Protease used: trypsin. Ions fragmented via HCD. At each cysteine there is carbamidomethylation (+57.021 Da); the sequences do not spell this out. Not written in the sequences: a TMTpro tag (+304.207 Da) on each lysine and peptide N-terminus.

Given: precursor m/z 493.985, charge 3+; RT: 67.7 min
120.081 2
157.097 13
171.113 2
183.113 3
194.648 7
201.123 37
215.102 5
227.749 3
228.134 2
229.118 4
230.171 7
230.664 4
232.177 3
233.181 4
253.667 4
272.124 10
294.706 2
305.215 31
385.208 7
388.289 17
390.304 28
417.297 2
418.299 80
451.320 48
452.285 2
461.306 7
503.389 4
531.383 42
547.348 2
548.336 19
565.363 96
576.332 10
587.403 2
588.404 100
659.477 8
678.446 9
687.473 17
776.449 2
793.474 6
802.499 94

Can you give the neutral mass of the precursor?
A neutral mass of 1478.933 Da follows from (m/z − 1.00728) × 3.

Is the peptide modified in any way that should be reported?
No, none to report.

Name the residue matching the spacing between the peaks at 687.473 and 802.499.
Gap of 115.026 observed, consistent with residue mass 115.027 for aspartate (D).

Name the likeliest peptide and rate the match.
IIGVDINK (prob. 99%)

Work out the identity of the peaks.
451.320: y1; 565.363: y2; 678.446: y3; 793.474: y4; 418.299: b1; 531.383: b2; 588.404: b3; 687.473: b4; 802.499: b5; 548.336: y2-NH3; 776.449: y4-NH3; 390.304: a1; 503.389: a2; 659.477: a4; 157.097: int GV; 171.113: int IG; 201.123: int DI-CO; 215.102: int VD; 228.134: int IN; 229.118: int DI; 272.124: int GVD; 385.208: int IGVD; 305.215: cleaved tag

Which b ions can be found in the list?
b1, b2, b3, b4 and b5.

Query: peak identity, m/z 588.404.
The annotation at m/z 588.404 is b3, which stands for the first 3 residues (IIG), charge 1+.

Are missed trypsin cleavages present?
No site was missed.

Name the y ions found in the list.
y1, y2, y3 and y4.